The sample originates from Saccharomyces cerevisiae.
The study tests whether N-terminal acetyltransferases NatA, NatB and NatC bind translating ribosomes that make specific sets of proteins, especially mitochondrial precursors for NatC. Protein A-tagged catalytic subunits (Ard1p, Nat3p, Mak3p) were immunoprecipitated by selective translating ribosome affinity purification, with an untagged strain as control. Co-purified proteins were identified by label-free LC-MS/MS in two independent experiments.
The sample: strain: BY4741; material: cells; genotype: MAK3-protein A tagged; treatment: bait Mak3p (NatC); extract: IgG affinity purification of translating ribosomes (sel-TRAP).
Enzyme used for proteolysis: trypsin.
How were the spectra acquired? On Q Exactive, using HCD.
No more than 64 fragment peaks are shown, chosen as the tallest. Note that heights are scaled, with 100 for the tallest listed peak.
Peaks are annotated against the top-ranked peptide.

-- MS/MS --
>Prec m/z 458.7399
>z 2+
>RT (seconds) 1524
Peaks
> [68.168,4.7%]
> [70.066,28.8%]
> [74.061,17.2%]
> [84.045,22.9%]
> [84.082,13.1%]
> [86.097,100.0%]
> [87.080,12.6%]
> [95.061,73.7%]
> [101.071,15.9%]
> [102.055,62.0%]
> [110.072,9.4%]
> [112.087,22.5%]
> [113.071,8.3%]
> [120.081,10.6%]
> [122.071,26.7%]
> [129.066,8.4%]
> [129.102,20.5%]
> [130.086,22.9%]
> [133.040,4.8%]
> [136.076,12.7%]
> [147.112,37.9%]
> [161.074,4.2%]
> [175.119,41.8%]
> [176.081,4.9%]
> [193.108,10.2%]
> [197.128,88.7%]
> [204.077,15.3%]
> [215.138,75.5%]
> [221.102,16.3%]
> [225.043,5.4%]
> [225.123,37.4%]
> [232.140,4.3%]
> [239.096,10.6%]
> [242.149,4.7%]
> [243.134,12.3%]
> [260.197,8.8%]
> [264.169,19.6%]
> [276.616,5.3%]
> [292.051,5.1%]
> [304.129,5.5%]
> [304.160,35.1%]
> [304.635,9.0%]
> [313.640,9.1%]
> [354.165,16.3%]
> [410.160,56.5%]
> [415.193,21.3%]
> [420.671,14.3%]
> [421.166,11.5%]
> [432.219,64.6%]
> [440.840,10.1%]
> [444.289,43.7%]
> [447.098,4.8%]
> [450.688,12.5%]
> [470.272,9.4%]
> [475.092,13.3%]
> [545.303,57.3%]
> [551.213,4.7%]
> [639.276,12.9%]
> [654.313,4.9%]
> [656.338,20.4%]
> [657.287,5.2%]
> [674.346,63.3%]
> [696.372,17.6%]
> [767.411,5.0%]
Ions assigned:
175.12,y1
304.16,y2
432.22,y3
545.30,y4
674.35,y5
243.13,b2
415.19,y3-NH3
656.34,y5-H2O
225.12,b2-H2O
354.17,b3-H2O
102.06,a1
215.14,a2
242.15,internal LQ
84.05,immonium E-H2O
86.10,immonium L/I
101.07,immonium Q
112.09,immonium R-NH3
Candidate peptides: {"ELELQER": "95%"}
Formula: C38H65N11O15
Error: -1.0 ppm
Explained intensity: 47%
Bonds covered: 5 of 6
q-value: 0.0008
Neutral mass: 915.465 Da
Stretches of unproven order: E1-L2